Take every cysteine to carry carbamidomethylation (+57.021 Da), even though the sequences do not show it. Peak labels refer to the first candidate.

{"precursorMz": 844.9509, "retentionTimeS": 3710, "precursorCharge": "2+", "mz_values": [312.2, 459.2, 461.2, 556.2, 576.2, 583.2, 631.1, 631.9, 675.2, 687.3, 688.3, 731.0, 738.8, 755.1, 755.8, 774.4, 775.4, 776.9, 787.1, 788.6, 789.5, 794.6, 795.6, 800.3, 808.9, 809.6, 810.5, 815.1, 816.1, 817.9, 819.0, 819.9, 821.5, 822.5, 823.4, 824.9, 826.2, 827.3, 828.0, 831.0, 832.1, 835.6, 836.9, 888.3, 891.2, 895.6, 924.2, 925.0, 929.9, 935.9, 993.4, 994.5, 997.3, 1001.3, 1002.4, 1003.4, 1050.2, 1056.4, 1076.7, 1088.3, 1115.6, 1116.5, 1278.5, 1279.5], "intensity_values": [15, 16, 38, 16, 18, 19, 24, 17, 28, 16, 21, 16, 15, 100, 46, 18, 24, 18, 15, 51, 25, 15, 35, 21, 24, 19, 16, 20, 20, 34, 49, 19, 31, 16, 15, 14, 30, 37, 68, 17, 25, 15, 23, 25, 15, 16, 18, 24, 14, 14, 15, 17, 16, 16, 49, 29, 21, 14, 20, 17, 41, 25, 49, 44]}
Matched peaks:
mz,ion
461.2,y5
576.2,y6 +D
675.2,y7 +V
774.4,y8 +V
888.3,y9 +N
1002.4,y10 +N
1115.6,y11 +L
1278.5,y12 +Y
794.6,y15++ +PLV
312.2,b3 +TPL
687.3,b6 +VYL
556.2,b5-H2O
1003.4,y10 13C
1116.5,y11 13C
1279.5,y12 13C
Likeliest peptide: TPLVYLNNVVDGSAAR - 99%
PTMs: none
Chemical formula: C74H121N21O24
Precursor mass error: -1.2 ppm
Explained intensity: 26%
Cleavages seen: 10 of 15
Observed mass: 1687.887 Da

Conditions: Proteolytic enzyme: trypsin. Acquired with CID fragmentation. Fragment m/z values are accurate only to about 0.5.